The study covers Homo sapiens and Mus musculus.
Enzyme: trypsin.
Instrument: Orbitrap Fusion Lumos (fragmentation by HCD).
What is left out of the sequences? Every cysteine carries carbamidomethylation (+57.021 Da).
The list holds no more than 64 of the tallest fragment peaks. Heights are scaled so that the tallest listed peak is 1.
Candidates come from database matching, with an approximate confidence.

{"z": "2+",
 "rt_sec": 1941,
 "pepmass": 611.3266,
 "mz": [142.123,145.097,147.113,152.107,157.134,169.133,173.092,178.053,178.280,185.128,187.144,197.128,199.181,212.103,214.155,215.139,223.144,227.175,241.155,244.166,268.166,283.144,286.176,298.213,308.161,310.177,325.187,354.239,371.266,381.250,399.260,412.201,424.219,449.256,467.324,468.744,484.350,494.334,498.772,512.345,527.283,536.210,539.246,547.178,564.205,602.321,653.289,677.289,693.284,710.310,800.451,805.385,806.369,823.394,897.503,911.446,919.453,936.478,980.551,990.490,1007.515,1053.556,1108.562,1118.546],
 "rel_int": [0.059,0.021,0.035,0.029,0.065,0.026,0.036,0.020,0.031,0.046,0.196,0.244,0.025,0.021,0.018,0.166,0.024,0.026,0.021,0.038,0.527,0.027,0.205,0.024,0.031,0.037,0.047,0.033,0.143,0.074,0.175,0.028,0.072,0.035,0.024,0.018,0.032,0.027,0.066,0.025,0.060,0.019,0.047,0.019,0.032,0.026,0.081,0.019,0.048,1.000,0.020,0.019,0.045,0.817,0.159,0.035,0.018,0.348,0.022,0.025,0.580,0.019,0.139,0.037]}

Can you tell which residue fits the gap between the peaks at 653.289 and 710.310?
Observed difference: 57.021. Matching residue: glycine (G). Residue mass: 57.021.

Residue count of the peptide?
Number of residues: 11.

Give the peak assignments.
147.113 y1 +K, 310.177 y2 +Y, 424.219 y3 +N, 539.246 y4 +D, 653.289 y5 +N, 710.310 y6 +G, 823.394 y7 +L, 412.201 y7++, 936.478 y8 +L, 468.744 y8++, 1007.515 y9 +A, 1108.562 y10 +T, 215.139 b2 +LT, 286.176 b3 +A, 399.260 b4 +L, 512.345 b5 +L, 693.284 y6-NH3, 805.385 y7-H2O, 806.369 y7-NH3, 919.453 y8-NH3, 990.490 y9-NH3, 197.128 b2-H2O, 268.166 b3-H2O, 381.250 b4-H2O, 494.334 b5-H2O, 187.144 a2, 371.266 a4, 484.350 a5, 602.321 precursor-H2O++, 145.097 internal TA-CO, 157.134 internal AL-CO, 173.092 internal TA, 185.128 internal AL, 199.181 internal LL-CO, 227.175 internal LL, 298.213 internal ALL

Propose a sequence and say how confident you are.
{"LTALLGNDNYK": "very strong"}

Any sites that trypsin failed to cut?
Count: 0.